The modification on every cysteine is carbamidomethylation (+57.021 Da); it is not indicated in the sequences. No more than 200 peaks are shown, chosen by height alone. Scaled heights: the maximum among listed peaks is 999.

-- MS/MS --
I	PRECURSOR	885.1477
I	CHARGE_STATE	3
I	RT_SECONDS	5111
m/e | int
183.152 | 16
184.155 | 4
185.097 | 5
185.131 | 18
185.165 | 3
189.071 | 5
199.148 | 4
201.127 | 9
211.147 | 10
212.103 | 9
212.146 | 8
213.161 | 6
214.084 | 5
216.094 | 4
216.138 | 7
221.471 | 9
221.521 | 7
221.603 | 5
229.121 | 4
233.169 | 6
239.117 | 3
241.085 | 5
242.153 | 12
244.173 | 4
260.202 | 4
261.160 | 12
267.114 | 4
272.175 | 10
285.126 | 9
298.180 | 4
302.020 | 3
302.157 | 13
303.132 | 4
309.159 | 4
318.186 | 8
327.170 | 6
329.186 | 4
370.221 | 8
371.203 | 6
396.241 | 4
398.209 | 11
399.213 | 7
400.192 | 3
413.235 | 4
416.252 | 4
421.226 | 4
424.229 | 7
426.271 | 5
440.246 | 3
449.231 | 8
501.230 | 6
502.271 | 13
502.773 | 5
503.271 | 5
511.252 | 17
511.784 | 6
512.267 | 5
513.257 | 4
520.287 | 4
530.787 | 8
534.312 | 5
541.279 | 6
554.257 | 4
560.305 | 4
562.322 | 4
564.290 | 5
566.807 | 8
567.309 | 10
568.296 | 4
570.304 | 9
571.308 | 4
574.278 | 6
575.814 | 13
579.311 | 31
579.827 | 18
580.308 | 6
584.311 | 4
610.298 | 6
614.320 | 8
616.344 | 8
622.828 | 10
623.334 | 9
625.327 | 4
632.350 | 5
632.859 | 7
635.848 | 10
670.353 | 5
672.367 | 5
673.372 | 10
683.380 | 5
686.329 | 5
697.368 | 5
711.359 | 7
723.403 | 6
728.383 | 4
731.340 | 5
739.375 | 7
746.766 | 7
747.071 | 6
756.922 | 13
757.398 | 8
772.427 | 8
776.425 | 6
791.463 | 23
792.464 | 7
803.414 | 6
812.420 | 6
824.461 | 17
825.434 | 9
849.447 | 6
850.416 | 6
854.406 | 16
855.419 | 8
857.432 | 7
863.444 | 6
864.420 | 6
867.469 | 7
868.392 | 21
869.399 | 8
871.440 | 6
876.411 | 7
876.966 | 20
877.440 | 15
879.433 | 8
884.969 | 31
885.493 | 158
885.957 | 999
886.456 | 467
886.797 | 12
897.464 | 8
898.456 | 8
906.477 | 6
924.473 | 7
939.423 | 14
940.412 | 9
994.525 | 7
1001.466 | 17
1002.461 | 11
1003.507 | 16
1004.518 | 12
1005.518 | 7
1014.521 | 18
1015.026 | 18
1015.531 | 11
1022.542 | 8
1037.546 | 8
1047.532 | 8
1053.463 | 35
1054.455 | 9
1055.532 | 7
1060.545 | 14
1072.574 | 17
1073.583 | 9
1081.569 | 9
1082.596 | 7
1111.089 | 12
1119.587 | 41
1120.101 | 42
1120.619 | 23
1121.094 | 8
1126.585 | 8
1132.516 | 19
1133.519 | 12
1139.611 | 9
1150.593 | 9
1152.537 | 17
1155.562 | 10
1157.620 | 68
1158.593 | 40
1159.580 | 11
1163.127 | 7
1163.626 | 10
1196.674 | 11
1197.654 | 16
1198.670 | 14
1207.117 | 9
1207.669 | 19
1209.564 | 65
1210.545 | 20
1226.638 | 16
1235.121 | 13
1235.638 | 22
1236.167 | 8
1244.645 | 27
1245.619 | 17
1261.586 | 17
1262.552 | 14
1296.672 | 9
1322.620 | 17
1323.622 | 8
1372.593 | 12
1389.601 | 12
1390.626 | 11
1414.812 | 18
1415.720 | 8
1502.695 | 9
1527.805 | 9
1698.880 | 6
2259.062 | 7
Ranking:
1. AIGSSPLGSGEGLLGLSPGPN[+0.9840]GHSHLLK - 0.85
Formula: C116H189N33O38
Precursor error: +12.9 ppm
Backbone bonds with an ion: 15 of 27
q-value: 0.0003
From protein: Ribonucleoprotein PTB-binding 1 (RAVER1, Q8IY67)
Location: 508-535
Neutral mass: 2652.421 Da
Residues the ladder does not order: A1-I2, P6-L7, S9-L13, L14-G15, G22-L26, L27-K28
Fragment annotation:
1157.620 y11
1119.587 y23 2+
579.311 y11 2+
1244.645 y12
791.463 y7
1014.521 y21 2+
185.131 b2
1015.026 y21 2+ M+1
1245.619 b27-NH3 2+
1197.654 y25-H2O 2+
1226.638 y12-H2O
1060.545 y10
502.271 y9 2+
1235.121 y26 2+
1111.089 y23-NH3 2+
242.153 b3
398.209 b5-H2O
1015.531 y21 2+ M+2
622.828 y12 2+
1163.626 y24 2+ M+1
623.334 y12 2+ M+1
1139.611 y11-H2O
1527.805 y15
1296.672 b15
570.304 y11-H2O 2+
1126.585 b13
530.787 y10 2+
614.320 y12-NH3 2+
792.464 y7 M+1
1163.127 y24 2+
906.477 y8
683.380 b8
502.773 y9 2+ M+1
503.271 y9 2+ M+2
670.353 y13-H2O 2+
298.180 int SPL
260.202 y2
329.186 b4

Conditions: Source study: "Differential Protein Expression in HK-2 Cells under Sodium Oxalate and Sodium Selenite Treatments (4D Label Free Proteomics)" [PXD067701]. Species of origin: Homo sapiens. Experimental condition: strain: HK-2; material: cells; treatment: sodium oxalate. Proteolysis was carried out with trypsin. These are HCD spectra acquired on Q Exactive.